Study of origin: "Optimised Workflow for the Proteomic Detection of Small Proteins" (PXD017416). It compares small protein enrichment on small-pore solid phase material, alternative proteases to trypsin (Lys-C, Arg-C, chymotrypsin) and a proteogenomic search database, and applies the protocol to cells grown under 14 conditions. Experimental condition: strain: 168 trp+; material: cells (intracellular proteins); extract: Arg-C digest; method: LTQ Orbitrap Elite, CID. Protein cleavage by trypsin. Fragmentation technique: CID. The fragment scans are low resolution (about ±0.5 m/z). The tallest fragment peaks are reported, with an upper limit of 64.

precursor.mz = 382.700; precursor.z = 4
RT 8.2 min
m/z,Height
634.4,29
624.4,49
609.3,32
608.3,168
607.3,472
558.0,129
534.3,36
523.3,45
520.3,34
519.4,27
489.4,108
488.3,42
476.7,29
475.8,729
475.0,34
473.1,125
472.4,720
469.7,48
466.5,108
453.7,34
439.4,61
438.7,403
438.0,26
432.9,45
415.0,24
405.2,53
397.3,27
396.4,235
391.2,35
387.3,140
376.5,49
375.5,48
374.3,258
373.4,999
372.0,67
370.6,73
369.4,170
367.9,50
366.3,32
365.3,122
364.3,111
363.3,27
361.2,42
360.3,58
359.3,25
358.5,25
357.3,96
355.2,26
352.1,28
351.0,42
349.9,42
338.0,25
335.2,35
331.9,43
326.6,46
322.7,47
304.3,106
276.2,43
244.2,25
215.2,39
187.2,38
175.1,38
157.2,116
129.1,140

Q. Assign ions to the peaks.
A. y1-H2O at 157.2, y1 at 175.1, a2 at 187.2, b2 at 215.2, y2 at 304.3, b7²⁺ at 369.4, y6-H2O²⁺ or y3-H2O at 387.3, y6²⁺ at 396.4, y3 at 405.2, y11³⁺ at 438.7, y12³⁺ at 472.4, y8²⁺ at 489.4, y9²⁺ at 558.0

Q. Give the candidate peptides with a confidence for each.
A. {"LTAKHADEKETER": "99%"}

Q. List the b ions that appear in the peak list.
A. b2 and b7.

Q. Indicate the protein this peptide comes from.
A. Putative competence-damage inducible protein (cinA, P46323), residues 226 to 238.

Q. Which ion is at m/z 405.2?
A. The peak at m/z 405.2 is y3: the last 3 residues (TER), charge 1+.